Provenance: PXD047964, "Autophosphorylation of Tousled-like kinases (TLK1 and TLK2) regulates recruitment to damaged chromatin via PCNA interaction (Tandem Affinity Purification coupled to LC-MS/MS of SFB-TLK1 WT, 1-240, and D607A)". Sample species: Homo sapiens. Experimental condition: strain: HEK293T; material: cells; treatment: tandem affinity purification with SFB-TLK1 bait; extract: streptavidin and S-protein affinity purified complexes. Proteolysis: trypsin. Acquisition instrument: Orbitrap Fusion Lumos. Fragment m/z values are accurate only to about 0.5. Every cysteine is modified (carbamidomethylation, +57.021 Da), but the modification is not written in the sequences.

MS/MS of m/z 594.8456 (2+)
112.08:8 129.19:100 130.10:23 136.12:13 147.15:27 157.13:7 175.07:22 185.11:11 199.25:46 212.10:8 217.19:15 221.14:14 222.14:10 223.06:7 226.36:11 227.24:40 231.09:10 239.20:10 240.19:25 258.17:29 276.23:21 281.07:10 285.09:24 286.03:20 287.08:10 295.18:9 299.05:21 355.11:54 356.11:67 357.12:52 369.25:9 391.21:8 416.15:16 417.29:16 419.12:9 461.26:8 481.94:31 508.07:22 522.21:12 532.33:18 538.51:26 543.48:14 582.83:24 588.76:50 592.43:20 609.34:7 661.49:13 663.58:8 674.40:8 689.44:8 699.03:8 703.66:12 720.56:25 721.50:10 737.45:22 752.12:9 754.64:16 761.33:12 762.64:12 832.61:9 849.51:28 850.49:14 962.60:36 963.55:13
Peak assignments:
147.15  y1 +K
276.23  y2 +E
592.43  y5 +STQ
720.56  y6 +K
849.51  y7 +E
962.60  y8 +I
481.94  y8(2+)
538.51  y9(2+) +L
227.24  b2 +LL
129.19  y1-H2O
258.17  y2-H2O
199.25  a2
721.50  y6 13C
850.49  y7 13C
963.55  y8 13C
Ranked matches:
1) LLIEKSTQEK [99%]
Molecular formula: C52H93N13O18
Mass error: +0.4 ppm
Matched intensity: 36%
Backbone bonds with an ion: 7 of 9
Observed mass: 1187.677 Da
Residues the ladder does not order: S6-Q8